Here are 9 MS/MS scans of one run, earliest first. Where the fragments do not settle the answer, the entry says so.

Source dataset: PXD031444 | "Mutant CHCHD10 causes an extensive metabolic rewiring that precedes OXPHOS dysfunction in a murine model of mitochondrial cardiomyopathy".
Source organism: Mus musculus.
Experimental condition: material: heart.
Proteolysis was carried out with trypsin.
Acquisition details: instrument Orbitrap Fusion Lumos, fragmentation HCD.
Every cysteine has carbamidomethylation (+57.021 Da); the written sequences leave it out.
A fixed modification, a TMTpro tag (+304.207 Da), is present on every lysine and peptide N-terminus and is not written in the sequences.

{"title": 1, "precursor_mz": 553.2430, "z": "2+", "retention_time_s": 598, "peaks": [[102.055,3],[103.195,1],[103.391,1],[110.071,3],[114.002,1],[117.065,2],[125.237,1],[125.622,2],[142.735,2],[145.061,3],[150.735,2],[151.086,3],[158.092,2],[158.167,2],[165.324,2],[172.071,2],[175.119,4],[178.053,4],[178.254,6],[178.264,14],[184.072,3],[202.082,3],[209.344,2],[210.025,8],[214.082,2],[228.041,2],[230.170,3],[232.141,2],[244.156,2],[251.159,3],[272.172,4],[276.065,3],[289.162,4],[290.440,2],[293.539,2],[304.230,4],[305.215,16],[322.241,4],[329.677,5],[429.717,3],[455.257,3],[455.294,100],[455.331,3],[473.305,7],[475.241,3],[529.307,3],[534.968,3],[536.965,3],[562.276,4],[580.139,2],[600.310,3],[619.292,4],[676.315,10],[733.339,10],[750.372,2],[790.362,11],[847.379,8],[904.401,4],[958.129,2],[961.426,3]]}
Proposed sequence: no confident match

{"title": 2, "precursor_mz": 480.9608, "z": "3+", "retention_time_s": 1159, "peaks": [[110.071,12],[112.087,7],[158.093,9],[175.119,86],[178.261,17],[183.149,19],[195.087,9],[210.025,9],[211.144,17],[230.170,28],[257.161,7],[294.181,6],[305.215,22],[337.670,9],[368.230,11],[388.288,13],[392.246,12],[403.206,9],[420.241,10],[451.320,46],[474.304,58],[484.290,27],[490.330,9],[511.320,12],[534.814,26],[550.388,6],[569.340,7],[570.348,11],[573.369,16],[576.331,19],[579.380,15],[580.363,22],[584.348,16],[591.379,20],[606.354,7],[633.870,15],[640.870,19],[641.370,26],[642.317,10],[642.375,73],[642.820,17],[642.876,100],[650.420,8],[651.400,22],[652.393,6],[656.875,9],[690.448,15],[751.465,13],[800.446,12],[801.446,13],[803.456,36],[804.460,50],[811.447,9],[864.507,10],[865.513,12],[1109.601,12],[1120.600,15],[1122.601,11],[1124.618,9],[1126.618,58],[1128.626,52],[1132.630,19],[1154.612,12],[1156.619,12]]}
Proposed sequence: DKDTVVR
Probability: 0.75
Other possibilities: -
Peak labels:
- 112.087: immonium R-NH3
- 158.093: y1-NH3
- 175.119: y1
- 257.161: y2-NH3
- 305.215: intact tag
- 392.246: a1
- 420.241: b1
- 474.304: y4
- 484.290: b3++
- 511.320: y6++
- 534.814: b4++
- 584.348: b5++

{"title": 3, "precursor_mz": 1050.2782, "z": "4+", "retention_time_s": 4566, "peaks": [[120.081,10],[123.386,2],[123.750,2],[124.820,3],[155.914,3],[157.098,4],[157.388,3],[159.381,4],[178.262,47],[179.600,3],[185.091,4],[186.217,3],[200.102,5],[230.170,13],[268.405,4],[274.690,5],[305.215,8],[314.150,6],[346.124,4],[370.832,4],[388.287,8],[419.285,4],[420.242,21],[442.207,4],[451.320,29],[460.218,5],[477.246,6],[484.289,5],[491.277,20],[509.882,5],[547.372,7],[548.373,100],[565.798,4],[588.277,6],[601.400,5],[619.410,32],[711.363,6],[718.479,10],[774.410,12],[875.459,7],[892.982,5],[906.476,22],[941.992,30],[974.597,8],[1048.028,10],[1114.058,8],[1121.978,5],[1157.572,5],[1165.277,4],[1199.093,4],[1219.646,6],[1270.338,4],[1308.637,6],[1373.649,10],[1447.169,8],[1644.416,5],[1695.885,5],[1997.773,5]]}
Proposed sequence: none found
Part of the spectrum fits: DAPWTSNSSEKAPDMSSSEEFPSFGAQVAPK, charge 4, m/z 1050.03; its peaks: y1 451.320, b2 491.277, y2 548.373, y3 619.410, y4 718.479, b4 774.410, b5 875.459, y7 974.597

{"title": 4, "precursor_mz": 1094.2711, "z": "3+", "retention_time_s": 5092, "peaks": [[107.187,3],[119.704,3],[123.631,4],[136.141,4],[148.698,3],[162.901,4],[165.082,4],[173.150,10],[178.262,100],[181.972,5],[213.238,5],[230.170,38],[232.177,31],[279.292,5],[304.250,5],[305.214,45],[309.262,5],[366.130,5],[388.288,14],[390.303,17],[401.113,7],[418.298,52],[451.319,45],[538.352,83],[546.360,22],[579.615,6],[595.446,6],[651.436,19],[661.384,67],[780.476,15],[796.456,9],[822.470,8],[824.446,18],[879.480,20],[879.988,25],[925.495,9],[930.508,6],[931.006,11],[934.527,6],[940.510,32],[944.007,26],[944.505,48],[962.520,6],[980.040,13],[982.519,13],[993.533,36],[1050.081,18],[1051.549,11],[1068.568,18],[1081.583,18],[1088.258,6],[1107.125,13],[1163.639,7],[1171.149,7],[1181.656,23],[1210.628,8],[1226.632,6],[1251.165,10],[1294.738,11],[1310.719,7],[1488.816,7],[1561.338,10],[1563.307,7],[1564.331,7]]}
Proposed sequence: none found
Part of the spectrum fits: LQDYTGVEKDEVILQCEISK, charge 3, m/z 1093.93; its peaks: y1 451.319, y2 538.352, b2 546.360, y3 651.436, b3 661.384, y4 780.476, b4 824.446, b5 925.495, y5 940.510, b6 982.519, y6 1068.568, b7 1081.583, y7 1181.656, b8 1210.628, y8 1294.738

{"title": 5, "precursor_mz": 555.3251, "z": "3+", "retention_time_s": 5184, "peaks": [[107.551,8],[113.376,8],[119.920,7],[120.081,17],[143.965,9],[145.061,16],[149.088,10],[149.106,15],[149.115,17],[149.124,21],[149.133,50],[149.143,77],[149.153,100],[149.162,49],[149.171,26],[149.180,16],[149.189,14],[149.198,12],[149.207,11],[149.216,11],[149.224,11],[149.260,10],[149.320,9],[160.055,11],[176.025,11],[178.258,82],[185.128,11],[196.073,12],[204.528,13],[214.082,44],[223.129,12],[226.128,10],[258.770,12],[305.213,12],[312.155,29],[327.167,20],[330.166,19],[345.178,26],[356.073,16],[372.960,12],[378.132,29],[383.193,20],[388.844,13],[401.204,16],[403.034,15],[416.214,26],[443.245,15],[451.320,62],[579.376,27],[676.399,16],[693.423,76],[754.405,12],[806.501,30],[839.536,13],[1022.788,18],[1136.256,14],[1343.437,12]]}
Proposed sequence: no confident match

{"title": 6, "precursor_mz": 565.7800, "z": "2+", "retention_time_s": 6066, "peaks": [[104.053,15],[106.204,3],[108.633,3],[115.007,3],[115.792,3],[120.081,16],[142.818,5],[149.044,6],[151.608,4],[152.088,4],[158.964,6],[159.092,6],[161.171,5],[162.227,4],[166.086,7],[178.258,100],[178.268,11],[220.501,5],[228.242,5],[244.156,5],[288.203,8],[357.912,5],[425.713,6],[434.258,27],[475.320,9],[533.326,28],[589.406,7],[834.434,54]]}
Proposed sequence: unknown

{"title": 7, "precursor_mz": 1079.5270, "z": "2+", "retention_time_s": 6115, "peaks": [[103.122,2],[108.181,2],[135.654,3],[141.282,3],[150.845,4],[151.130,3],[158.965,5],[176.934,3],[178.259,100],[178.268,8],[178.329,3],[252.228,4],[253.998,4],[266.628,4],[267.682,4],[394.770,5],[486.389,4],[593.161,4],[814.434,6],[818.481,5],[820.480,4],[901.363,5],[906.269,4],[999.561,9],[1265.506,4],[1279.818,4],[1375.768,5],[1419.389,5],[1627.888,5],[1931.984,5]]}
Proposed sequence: no reliable match

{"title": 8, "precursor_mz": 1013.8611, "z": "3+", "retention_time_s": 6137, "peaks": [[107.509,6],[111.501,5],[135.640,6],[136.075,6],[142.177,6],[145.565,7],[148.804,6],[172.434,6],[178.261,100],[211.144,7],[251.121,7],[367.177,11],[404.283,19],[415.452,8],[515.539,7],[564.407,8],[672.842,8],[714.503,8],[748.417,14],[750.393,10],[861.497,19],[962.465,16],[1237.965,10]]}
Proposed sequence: no reliable match

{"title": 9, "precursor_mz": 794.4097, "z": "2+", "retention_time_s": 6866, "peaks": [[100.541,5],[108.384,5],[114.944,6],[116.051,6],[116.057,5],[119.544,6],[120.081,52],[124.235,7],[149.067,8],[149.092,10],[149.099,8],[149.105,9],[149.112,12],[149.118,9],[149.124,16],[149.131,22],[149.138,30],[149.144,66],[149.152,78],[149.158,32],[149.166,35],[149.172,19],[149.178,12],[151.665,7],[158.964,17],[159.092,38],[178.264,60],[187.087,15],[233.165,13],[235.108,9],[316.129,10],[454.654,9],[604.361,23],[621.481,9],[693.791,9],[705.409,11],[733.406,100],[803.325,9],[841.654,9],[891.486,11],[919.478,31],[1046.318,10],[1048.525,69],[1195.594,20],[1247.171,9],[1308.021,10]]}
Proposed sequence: no confident match